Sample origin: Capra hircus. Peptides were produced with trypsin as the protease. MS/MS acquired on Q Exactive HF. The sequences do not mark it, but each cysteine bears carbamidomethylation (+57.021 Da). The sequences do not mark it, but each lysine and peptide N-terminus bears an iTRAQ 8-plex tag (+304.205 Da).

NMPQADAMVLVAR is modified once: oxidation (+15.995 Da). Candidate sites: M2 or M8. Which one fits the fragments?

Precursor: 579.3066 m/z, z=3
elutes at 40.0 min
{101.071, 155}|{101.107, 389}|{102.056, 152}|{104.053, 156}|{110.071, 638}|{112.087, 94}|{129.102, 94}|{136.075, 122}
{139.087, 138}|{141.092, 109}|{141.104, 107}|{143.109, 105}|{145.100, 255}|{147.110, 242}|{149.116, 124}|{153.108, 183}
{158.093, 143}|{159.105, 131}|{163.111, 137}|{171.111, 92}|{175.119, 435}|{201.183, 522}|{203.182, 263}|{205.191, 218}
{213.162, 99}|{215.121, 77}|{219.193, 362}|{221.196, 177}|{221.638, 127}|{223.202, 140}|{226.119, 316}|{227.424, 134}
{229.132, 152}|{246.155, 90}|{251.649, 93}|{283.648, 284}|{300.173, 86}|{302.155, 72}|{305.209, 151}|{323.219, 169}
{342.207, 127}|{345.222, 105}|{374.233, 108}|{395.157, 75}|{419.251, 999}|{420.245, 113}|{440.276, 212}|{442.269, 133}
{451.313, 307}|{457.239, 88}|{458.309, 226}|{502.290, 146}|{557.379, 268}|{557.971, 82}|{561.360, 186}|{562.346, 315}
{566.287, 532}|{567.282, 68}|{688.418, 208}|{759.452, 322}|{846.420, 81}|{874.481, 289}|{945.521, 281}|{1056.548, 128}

The site turns out to be M2: NM[+15.9949]PQADAMVLVAR. Compatible with b2+ at 566.287, y7+ at 759.452 and y8+ at 874.481: M2. Not compatible: M8.

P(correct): 0.99
Peak labels:
* 101.07 = immonium Q
* 104.05 = immonium M
* 112.09 = immonium R-NH3
* 158.09 = y1-NH3+
* 175.12 = y1+
* 229.13 = y2-NH3+
* 246.16 = y2+
* 302.16 = internal-AMV
* 345.22 = y3+
* 419.25 = b1+
* 458.31 = y4+
* 502.29 = b2-CH4SO+
* 557.38 = y5+
* 566.29 = b2+
* 688.42 = y6+
* 759.45 = y7+
* 874.48 = y8+
* 945.52 = y9+
* 1056.55 = y10-NH3+